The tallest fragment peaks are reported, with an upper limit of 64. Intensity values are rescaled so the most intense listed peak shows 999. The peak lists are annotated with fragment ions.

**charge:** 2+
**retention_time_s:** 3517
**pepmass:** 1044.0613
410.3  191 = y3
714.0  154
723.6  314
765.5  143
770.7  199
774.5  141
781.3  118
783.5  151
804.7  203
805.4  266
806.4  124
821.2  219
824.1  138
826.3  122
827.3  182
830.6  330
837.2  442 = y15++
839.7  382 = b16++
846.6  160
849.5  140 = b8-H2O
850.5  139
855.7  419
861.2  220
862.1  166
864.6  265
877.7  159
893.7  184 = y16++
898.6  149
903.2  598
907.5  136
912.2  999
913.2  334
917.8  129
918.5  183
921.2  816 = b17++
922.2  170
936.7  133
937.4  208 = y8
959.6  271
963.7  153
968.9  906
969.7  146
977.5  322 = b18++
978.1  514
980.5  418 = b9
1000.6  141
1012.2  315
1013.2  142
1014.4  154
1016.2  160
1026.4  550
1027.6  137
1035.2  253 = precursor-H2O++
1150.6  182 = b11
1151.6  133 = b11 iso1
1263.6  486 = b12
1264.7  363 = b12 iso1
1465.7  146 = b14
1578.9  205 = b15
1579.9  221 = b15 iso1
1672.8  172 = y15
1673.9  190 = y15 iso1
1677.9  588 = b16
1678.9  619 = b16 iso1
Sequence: ITSLPAM[Oxidation]HLGLLSDLVYLD 0.99
Formula: C95H155N21O29S | Monoisotopic mass: 2086.1020 Da | Cleavages seen: 10 of 18 | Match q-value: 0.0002 | Observed mass: 2086.108 Da | Cleavage: one end was not made by the enzyme | Order not shown by the fragments: I1-S3, P5-L9, G10-L11, S13-D14

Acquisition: Recorded for this sample: run type: standard; material: synthetic tryptic peptide pool. How were the spectra acquired? On Orbitrap Fusion ETD, using CID. Fragment masses are of low resolution, good to about 0.5 m/z. The sample consists of synthetic peptides.